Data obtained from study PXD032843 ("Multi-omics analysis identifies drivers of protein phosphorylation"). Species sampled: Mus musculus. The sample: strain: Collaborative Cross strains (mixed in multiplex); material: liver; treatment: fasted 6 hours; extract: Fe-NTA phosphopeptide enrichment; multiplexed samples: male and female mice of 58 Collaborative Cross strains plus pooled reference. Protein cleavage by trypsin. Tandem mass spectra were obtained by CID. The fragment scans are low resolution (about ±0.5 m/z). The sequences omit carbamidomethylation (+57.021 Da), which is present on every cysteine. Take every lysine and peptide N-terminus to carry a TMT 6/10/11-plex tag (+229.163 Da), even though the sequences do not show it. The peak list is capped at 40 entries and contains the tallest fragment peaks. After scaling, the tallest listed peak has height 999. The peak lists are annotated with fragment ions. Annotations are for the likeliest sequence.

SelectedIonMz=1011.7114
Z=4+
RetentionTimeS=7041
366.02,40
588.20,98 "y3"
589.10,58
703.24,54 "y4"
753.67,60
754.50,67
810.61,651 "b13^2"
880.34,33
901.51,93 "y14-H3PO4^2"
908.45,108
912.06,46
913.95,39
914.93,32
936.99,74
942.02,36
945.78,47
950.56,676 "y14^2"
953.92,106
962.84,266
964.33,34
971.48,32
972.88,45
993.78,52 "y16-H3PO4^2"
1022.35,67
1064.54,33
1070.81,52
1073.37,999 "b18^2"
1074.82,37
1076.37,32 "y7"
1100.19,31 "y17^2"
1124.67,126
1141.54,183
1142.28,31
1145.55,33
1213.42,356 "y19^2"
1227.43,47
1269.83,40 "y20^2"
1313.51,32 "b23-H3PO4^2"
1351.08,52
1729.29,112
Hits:
* M(ox)LPHAPGVQMQAIPEDAIPEES(ph)GDEDEEDPDK (confidence 75%)
* MLPHAPGVQM(ox)QAIPEDAIPEES(ph)GDEDEEDPDK (confidence 15%)
The fragments leave the site open.
Source protein: Histone deacetylase 1 (Hdac1, O09106)
Protein positions: 372-403
Species: Mus musculus
Measured neutral mass: 4042.816 Da